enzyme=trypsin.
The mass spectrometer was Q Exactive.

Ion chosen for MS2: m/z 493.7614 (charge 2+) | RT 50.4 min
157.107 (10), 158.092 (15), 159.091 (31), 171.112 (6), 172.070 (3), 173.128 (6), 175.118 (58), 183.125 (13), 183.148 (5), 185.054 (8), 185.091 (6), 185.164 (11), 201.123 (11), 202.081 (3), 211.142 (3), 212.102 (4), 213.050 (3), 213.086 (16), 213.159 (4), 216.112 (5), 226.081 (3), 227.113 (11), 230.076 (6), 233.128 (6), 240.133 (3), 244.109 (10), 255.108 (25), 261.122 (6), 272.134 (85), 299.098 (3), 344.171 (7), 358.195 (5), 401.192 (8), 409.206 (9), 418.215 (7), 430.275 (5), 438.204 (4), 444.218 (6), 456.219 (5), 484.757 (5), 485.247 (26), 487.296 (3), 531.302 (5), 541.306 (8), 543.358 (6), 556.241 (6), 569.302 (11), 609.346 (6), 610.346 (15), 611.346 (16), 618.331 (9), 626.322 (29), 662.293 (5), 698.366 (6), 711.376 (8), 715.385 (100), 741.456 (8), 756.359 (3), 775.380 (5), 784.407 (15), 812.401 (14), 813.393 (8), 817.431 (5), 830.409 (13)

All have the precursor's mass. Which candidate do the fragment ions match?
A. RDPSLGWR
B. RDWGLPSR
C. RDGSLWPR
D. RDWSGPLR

The answer is A. Ion matches (b and y): 12 for A, 6 for B, 6 for C and 6 for D.

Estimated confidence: 99%
Peak assignments:
y1-H2O: 157.107
y1-NH3: 158.092
Imm-W: 159.091
int. LG: 171.112
int. SL-CO: 173.128
y1: 175.118
int. PS: 185.091
int. SL: 201.123
int. DP: 213.086
int. GW-CO: 216.112
int. GW: 244.109
b2-NH3: 255.108
b2: 272.134
y2-NH3: 344.171
y6^2: 358.195
y3-NH3: 401.192
y3: 418.215
b4-H2O: 438.204
b4: 456.219
prec-H2O^2: 484.757
prec-NH3^2: 485.247
y4: 531.302
a5: 541.306
b5: 569.302
y5: 618.331
b6: 626.322
y6-NH3: 698.366
y6: 715.385
a7: 784.407
b7: 812.401
y7-NH3: 813.393
y7: 830.409